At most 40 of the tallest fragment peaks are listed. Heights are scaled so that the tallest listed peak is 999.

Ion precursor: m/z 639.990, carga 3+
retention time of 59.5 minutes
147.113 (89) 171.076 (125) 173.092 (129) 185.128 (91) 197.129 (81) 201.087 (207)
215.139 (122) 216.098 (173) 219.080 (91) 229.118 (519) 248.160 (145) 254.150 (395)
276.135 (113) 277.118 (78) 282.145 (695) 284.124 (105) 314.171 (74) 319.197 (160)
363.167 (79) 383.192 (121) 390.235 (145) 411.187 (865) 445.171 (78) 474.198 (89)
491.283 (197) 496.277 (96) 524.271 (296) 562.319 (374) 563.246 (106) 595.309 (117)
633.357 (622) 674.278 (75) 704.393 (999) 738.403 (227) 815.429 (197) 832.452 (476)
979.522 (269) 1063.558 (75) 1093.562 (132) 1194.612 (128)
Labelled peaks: [(147.11, "y1+"), (248.16, "y2+"), (319.20, "y3+"), (390.24, "y4+"), (491.28, "y5+"), (562.32, "y6+"), (633.36, "y7+"), (704.39, "y8+"), (832.45, "y9+"), (979.52, "y10+"), (1093.56, "y11+"), (1194.61, "y12+"), (282.15, "b3+"), (411.19, "b4+"), (524.27, "b5+"), (595.31, "b6+"), (815.43, "y9-NH3+"), (254.15, "a3+"), (383.19, "a4+"), (496.28, "a5+"), (173.09, "int(AT)"), (185.13, "int(IA)"), (201.09, "int(AE)"), (216.10, "int(TN)"), (229.12, "int(VE)"), (276.14, "int(FQ)"), (314.17, "int(EIA)"), (363.17, "int(TNF)")]
Proposed peptides:
1) (-17.03)-QAVEIAETNFQAAATAATK [near certain]
Calculated mass: 1916.9480 Da
Intensity explained: 86%
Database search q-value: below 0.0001
Protein: Phasin (phaP1, Q0KBV4)
Protein's organism: Cupriavidus necator

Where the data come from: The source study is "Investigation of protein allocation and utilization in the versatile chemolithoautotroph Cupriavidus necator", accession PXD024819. Species of origin: Cupriavidus necator H16. Sample details: strain: H16 (DSM 428); genome: GCA_000009285.2; material: whole cells; setting: chemostat steady state; medium: minimal medium, ammonium limitation (fructose carbon source); dilution rate: 0.20 per hour. enzyme=trypsin. Tandem mass spectra were obtained on Q Exactive HF by means of HCD fragmentation.